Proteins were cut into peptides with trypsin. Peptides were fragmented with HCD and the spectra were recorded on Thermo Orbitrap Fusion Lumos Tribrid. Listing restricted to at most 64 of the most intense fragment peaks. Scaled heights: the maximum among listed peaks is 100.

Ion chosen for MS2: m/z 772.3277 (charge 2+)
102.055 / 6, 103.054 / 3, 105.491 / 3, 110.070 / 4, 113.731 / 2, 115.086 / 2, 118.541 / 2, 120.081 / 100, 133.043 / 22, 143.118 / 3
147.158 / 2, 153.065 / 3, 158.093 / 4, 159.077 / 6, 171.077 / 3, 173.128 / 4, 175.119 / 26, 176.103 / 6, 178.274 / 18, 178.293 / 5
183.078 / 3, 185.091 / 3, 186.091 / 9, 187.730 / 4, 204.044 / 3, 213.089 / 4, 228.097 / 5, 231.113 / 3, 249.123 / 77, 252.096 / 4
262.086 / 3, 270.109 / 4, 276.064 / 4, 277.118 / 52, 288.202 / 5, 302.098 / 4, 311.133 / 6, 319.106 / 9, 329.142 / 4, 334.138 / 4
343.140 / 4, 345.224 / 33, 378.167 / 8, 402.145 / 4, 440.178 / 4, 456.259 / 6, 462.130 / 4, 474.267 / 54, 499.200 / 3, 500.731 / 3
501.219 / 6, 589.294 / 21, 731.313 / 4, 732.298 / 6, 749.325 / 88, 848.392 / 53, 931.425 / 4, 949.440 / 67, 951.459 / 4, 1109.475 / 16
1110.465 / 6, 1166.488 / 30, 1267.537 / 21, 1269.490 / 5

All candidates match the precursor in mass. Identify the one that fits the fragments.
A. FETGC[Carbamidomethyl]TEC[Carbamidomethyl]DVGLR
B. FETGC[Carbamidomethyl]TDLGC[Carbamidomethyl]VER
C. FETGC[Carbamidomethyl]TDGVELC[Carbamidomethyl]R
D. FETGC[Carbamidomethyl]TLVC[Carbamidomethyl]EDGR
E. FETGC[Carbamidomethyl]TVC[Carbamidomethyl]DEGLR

Answer: E (FETGC[Carbamidomethyl]TVC[Carbamidomethyl]DEGLR).

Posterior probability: 99%
Peak annotations:
E immonium: 102.055
F immonium: 120.081
C(cam) immonium: 133.043
y1-NH3: 158.093
internal-TG: 159.077
y1: 175.119
a2: 249.123
internal-C[Carbamidomethyl]T: 262.086
internal-C[Carbamidomethyl]D: 276.064
b2: 277.118
y2: 288.202
internal-DEG: 302.098
internal-TGC[Carbamidomethyl]: 319.106
y3: 345.224
b3: 378.167
y4-H2O: 456.259
internal-C[Carbamidomethyl]DEG: 462.130
y4: 474.267
y5: 589.294
y6-H2O: 731.313
y6-NH3: 732.298
y6: 749.325
y7: 848.392
y8-H2O: 931.425
y8: 949.440
y9: 1109.475
y10: 1166.488
y11: 1267.537